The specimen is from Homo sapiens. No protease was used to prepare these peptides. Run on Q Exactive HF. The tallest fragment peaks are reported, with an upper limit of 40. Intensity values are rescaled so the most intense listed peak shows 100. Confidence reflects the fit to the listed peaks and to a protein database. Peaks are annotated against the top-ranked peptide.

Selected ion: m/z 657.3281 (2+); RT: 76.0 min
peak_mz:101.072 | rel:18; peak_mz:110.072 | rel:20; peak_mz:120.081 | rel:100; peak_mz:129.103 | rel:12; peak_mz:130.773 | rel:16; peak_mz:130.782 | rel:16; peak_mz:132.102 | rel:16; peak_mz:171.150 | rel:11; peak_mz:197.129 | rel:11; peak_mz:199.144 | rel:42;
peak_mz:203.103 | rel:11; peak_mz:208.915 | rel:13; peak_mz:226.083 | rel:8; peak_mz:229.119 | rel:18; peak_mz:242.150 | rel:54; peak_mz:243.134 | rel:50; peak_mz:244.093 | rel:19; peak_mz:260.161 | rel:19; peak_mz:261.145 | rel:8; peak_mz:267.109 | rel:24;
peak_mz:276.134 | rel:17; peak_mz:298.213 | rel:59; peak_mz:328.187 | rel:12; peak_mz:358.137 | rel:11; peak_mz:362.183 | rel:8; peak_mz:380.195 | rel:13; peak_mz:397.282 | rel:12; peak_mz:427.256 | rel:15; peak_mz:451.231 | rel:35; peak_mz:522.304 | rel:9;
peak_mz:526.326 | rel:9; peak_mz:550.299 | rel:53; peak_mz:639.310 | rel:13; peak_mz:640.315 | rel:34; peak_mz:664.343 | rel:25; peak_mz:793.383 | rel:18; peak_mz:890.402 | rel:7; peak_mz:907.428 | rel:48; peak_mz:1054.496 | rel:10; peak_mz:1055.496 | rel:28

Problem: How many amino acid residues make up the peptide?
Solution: Its length is 11 residues.

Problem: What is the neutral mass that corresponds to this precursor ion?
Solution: 1312.642 Da, from (m/z − 1.00728) × 2.

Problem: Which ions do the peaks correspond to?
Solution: 132.102 -> y1 +L, 260.161 -> y2 +Q, 267.109 -> b2 +HE, 380.195 -> b3 +I, 451.231 -> b4 +A, 550.299 -> b5 +V, 664.343 -> b6 +N, 793.383 -> b7 +E, 907.428 -> b8 +N, 1054.496 -> b9 +F, 242.150 -> y2-H2O, 243.134 -> y2-NH3, 362.183 -> b3-H2O, 890.402 -> b8-NH3, 522.304 -> a5, 226.083 -> internal NE-H2O, 244.093 -> internal NE, 276.134 -> internal FQ, 358.137 -> internal NEN, 101.072 -> imm(Q), 110.072 -> imm(H), 120.081 -> imm(F)

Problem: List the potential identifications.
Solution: HEIAVNENFQL (99%)

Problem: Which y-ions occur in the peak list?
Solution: y1 and y2.

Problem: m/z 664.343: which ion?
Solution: The peak at m/z 664.343 comes from b6, that is, the first 6 residues (HEIAVN), charge 1+.

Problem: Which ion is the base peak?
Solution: The signal at m/z 120.081 corresponds to imm(F), namely the immonium ion of phenylalanine.

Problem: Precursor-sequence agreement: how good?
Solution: The calculated m/z comes out at 657.3279, for an error of +0.4 ppm.